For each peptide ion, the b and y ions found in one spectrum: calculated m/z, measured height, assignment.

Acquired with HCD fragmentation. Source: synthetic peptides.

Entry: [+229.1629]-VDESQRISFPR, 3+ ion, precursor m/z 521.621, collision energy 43
175.119: 68% y1
210.124: 3% y3²⁺
272.172: 45% y2
329.239: 26% b1
388.232: 5% y6²⁺
419.240: 19% y3
444.266: 100% b2
452.262: 5% y7²⁺
472.754: 29% b6²⁺
495.778: 30% y8²⁺
506.272: 76% y4
529.296: 5% b7²⁺
560.299: 43% y9²⁺
572.812: 24% b8²⁺
573.308: 62% b3
617.812: 9% y10²⁺
619.356: 43% y5
646.346: 9% b9²⁺
660.340: 20% b4
694.872: 7% b10²⁺
788.399: 9% b5
944.500: 1% b6

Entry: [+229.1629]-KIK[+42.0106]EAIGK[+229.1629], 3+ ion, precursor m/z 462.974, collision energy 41
321.231: 10% b3²⁺
376.276: 23% y1
385.752: 3% b4²⁺
433.297: 100% y2
471.349: 43% b2
546.381: 26% y3
617.418: 17% y4
641.455: 9% b3
746.461: 7% y5
770.497: 9% b4
841.534: 4% b5

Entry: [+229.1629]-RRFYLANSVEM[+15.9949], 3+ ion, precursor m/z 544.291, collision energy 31
166.053: 41% y1
295.096: 10% y2
518.816: 3% b6²⁺
575.838: 14% b7²⁺
619.354: 66% b8²⁺
668.888: 68% b9²⁺
733.409: 100% b10²⁺

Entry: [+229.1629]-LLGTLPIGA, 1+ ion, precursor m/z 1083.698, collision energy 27
343.254: 6% b1
357.213: 8% y4
456.338: 12% b2
470.297: 2% y5
513.360: 5% b3
614.407: 27% b4
727.492: 100% b5
741.451: 5% y8
824.544: 3% b6
937.628: 18% b7
994.650: 5% b8